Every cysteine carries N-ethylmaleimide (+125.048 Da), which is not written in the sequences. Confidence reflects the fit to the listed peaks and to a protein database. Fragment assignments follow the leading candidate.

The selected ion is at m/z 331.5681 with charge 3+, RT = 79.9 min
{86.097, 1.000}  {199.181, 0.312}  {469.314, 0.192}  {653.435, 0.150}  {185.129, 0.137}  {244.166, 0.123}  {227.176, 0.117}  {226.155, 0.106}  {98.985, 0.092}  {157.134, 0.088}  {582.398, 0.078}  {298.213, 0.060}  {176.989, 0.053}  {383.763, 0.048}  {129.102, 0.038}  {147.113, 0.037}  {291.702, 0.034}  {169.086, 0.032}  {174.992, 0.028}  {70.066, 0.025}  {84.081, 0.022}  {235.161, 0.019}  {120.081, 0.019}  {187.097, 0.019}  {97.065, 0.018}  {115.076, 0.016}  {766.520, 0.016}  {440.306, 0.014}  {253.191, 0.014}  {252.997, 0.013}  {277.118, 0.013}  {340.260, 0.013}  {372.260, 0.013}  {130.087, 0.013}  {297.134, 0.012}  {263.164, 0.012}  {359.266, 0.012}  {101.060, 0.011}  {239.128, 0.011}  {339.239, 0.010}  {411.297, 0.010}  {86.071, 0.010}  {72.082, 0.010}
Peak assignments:
y1: 147.11
y2: 244.17
y3: 372.26
y4: 469.31
y4(2+): 235.16
y5: 582.40
y5(2+): 291.70
y6: 653.44
y7: 766.52
y7(2+): 383.76
y8(2+): 440.31
b2: 227.18
b3: 340.26
b4: 411.30
y1-18: 129.10
y1-17: 130.09
y2-18: 226.16
a2: 199.18
internal LA-28: 157.13
internal LA: 185.13
internal LLA: 298.21
internal LPK: 339.24
immonium P: 70.07
immonium K-17: 84.08
immonium L/I: 86.10
Possible identities: {"LLLALPKPK": "99%"}
Molecular formula: C49H89N11O10 | Calculated monoisotopic mass: 991.6794 Da | Precursor error: +3.1 ppm | Backbone bonds with an ion: 8 of 8 | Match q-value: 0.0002 | Precursor neutral mass: 991.682 Da | Residues whose order the peaks leave open: none

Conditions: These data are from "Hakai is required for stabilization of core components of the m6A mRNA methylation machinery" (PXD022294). The specimen is from Drosophila melanogaster. Conditions of this sample: strain: S2R+; material: cells; silac mix: Hakai knockdown (heavy) vs lacZ control knockdown (light), forward. Proteins were subjected to digestion with trypsin. Fragment spectra were generated by HCD and measured on Q Exactive Plus.